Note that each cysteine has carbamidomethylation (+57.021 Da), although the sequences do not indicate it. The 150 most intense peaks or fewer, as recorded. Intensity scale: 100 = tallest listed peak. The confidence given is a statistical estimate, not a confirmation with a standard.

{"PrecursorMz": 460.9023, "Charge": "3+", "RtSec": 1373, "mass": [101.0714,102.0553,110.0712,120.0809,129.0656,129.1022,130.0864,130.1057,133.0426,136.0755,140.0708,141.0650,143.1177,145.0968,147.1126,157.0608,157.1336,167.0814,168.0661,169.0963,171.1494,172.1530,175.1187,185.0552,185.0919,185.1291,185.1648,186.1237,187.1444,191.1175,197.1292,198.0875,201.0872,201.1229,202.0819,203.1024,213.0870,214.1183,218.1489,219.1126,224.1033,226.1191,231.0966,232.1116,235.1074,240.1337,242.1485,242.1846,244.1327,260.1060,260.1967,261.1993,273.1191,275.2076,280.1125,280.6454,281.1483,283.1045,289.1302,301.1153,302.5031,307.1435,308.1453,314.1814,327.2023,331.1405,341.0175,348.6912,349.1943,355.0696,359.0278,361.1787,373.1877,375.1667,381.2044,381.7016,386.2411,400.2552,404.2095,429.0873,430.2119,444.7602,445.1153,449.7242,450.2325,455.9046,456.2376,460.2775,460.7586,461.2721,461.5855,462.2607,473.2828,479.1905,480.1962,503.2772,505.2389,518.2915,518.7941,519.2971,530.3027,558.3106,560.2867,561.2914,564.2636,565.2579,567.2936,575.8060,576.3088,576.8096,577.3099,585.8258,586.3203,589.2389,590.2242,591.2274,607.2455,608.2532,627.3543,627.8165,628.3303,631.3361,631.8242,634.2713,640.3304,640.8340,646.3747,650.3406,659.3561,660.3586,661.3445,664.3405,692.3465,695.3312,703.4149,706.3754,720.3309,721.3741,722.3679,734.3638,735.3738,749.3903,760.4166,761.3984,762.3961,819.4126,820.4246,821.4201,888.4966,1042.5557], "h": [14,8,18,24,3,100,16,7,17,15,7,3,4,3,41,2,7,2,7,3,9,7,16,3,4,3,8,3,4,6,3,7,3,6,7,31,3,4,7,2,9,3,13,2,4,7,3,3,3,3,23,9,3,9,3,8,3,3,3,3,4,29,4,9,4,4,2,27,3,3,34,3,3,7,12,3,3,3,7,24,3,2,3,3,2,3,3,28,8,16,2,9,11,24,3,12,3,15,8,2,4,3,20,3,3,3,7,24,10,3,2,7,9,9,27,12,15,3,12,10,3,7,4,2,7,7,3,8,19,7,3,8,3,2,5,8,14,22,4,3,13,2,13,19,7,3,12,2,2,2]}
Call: TEDFKNELEKK
Chance of being right: 90%
Theoretical neutral mass: 1379.6933 Da | Error: -5.9 ppm | From protein: Ubiquitin carboxyl-terminal hydrolase (100118820, A0A7M7TE66) | Protein positions: 59-69 | Precursor neutral mass: 1379.685 Da | Residues whose order the peaks leave open: E7-E9
Ions assigned: 102.0553 imm. E, 120.0809 imm. F, 129.1022 y1-18, 130.0864 y1-17, 130.1057 y1-18 M+1, 147.1126 y1, 203.1024 a2, 213.0870 b2-18, 231.0966 b2, 275.2076 y2, 386.2411 y3-18, 444.7602 y7(2+), 505.2389 int DFKN, 518.2915 y8(2+), 518.7941 y8(2+) M+1, 519.2971 y8(2+) M+2, 567.2936 y9-17(2+), 575.8060 y9(2+), 576.3088 y9(2+) M+1, 576.8096 y9(2+) M+2, 577.3099 y9(2+) M+3, 640.3304 y10(2+), 640.8340 y10(2+) M+1, 646.3747 y5, 760.4166 y6

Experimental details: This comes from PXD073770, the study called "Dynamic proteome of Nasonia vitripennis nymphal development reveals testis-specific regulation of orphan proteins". Source organism: Nasonia vitripennis. The proteins were cleaved with trypsin. Spectra were acquired on Q Exactive HF.